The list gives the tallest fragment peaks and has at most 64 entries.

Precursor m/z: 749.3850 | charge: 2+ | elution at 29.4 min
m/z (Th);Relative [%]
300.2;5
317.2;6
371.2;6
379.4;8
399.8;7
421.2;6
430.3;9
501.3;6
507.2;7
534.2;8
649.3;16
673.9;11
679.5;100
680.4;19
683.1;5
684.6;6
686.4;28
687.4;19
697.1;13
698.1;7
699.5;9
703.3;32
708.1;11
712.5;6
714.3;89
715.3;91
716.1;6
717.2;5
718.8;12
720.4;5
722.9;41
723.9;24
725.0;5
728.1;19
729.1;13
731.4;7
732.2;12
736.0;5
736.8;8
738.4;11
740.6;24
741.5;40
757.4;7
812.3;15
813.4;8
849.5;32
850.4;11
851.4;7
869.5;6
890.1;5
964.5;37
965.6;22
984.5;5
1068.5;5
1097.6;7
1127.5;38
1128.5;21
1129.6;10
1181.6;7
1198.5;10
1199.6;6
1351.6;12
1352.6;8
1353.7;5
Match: IN(deam)AAYDYGGAALAVK, probability 0.95
PTMs: deamidation on N2 | Theoretical neutral mass: 1496.7511 Da | Error: +2.9 ppm | Intensity explained: 31% | Bonds covered: 9 of 14 | Source protein: Cell envelope-related transcriptional attenuator domain-containing protein (B2M23_07210, A0AAC9QTE0) | Position in protein: 113-127 | Species: Eubacterium limosum | Residues the ladder does not order: I1-A3, G8-A10, A13-V14
Annotation: 317.2 (y3+) | 371.2 (b4+) | 430.3 (y4+) | 501.3 (y5+) | 534.2 (b5+) | 649.3 (b6+) | 686.4 (y8+) | 740.6 (parent-H2O++) | 812.3 (b7+) | 813.4 (b7+ isotope) | 849.5 (y9+) | 850.4 (y9+ isotope) | 964.5 (y10+) | 965.6 (y10+ isotope) | 1068.5 (b11+) | 1127.5 (y11+) | 1128.5 (y11+ isotope) | 1198.5 (y12+) | 1199.6 (y12+ isotope) | 1351.6 (b14+) | 1352.6 (b14+ isotope)

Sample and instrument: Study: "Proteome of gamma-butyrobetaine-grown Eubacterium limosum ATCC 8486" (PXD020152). Material from Eubacterium limosum was analysed. Sample conditions: strain: ATCC 8486; genome: CP019962.1; material: cells; treatment: gamma-butyrobetaine as growth substrate; dose: 50 mM; medium: defined anaerobic low salt medium. Peptides were generated by digestion with trypsin. Acquired on Orbitrap Fusion. Low-resolution MS/MS; allow 0.5 m/z on fragment masses.